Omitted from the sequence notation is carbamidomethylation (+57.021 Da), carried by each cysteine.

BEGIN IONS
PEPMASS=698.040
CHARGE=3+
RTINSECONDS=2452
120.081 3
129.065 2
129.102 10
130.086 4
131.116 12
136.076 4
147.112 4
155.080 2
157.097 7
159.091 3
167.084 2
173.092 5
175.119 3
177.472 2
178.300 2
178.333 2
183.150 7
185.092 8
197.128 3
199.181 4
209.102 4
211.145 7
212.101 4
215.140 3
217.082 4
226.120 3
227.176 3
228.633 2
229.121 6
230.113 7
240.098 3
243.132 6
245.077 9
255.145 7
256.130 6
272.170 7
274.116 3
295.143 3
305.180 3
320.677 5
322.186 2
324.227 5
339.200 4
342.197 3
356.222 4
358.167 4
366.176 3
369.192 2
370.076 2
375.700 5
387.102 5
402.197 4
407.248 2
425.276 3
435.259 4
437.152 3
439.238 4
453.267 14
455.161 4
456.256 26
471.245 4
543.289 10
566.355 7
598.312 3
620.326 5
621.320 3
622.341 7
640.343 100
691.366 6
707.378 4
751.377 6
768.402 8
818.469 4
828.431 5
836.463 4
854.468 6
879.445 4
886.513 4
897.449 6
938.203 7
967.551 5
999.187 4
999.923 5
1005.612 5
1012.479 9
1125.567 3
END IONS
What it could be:
1. ATTQPIIEILDEQPSPSPR	very high
Modified residues: none
Elemental formula: C91H150N24O32
Monoisotopic mass: 2091.0848 Da
Intensity explained: 65%
Bond coverage: 12 of 18
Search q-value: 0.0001
Protein: Sp110 nuclear body protein (LOC102638047, A0AAG1FCE8)
Species: Mus musculus
Annotated peaks: 640.34 is y6; 456.26 is y4; 543.29 is y5; 245.08 is internal-DE; 1012.48 is y9; 768.40 is y7; 185.09 is internal-PS; 622.34 is y6-H2O; 211.15 is internal-PI; 255.15 is y2-NH3; 230.11 is internal-TQ; 183.15 is internal-PI-CO; 566.36 is internal-PIIEI; 272.17 is y2; 157.10 is internal-PS-CO; 897.45 is y8; 243.13 is internal-IE; 751.38 is y7-NH3; 229.12 is internal-LD; 256.13 is b3-H2O; 854.47 is b8; 375.70 is y7-H2O++; 967.55 is b9; 173.09 is b2; 320.68 is y6++; 324.23 is internal-PII; 836.46 is b8-H2O; 217.08 is internal-DE-CO; 471.25 is internal-EILD; 879.45 is y8-H2O; 199.18 is internal-II-CO; 402.20 is b4; 439.24 is y4-NH3; 175.12 is y1; 1125.57 is y10; 215.14 is internal-IE-CO; 227.18 is internal-II; 226.12 is internal-QP; 228.63 is y4++; 155.08 is b2-H2O; 167.08 is internal-PS-H2O

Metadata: Sample origin: Mus musculus. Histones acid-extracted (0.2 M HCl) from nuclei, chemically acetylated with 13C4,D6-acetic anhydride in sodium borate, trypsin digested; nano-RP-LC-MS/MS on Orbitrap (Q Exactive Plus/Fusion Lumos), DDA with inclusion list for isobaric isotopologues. The sample: strain: RAW 264.7; material: histones from macrophage cell nuclei; extract: acid extraction, chemical acetylation with 13C4,D6-acetic anhydride, tryptic digest; method: nano-LC-MS/MS, Orbitrap, DDA with inclusion list. The enzyme used for digestion was trypsin. Fragment ions were generated by HCD.